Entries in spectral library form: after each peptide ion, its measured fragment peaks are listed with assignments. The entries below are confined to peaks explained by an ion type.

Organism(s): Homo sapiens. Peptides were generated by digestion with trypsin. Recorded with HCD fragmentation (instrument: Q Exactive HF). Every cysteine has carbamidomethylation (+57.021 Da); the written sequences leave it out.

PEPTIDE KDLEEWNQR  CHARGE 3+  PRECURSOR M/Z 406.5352
86.096 (I=859) <L/I immonium>;
101.071 (I=107) <Q immonium>;
102.055 (I=391) <E immonium>;
112.087 (I=112) <R-NH3 immonium>;
158.092 (I=70) <y1-NH3>;
159.092 (I=999) <W immonium>;
175.119 (I=439) <y1>;
226.118 (I=139) <b2-H2O>;
244.129 (I=101) <b2>;
286.152 (I=119) <y2-NH3>;
303.177 (I=351) <y2>;
357.212 (I=111) <b3>;
400.195 (I=262) <y3-NH3>;
417.220 (I=734) <y3>;
486.256 (I=68) <b4>;
597.283 (I=238) <b5-H2O>;
603.301 (I=223) <y4>;
615.300 (I=115) <b5>
Confidence: firm, 99%

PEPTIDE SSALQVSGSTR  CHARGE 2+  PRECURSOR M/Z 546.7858
84.044 (I=111) <Q-NH3 immonium>;
86.096 (I=656) <L/I immonium>;
101.071 (I=213) <Q immonium>;
157.061 (I=241) <b2-H2O>;
157.133 (I=207) <AL-CO internal>;
175.072 (I=101) <b2>;
175.119 (I=249) <y1>;
185.128 (I=88) <AL internal>;
228.098 (I=819) <b3-H2O>;
242.150 (I=105) <LQ internal>;
246.107 (I=644) <b3>;
359.193 (I=108) <b4>;
420.218 (I=201) <y4>;
507.250 (I=796) <y5>;
606.320 (I=999) <y6>;
717.349 (I=107) <y7-NH3>;
734.378 (I=927) <y7>;
847.455 (I=270) <y8>;
918.495 (I=183) <y9>
Confidence: firm, 99%

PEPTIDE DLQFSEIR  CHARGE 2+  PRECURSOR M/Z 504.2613
84.044 (I=152) <E-H2O immonium>;
86.096 (I=999) <L/I immonium>;
101.071 (I=325) <Q immonium>;
112.086 (I=64) <R-NH3 immonium>;
120.081 (I=101) <F immonium>;
158.092 (I=131) <y1-NH3>;
175.119 (I=361) <y1>;
201.123 (I=716) <a2>;
229.118 (I=157) <b2>;
288.203 (I=218) <y2>;
381.199 (I=121) <y6-H2O²⁺>;
651.345 (I=407) <y5>;
762.377 (I=146) <y6-NH3>;
779.403 (I=241) <y6>
Confidence: firm, 99%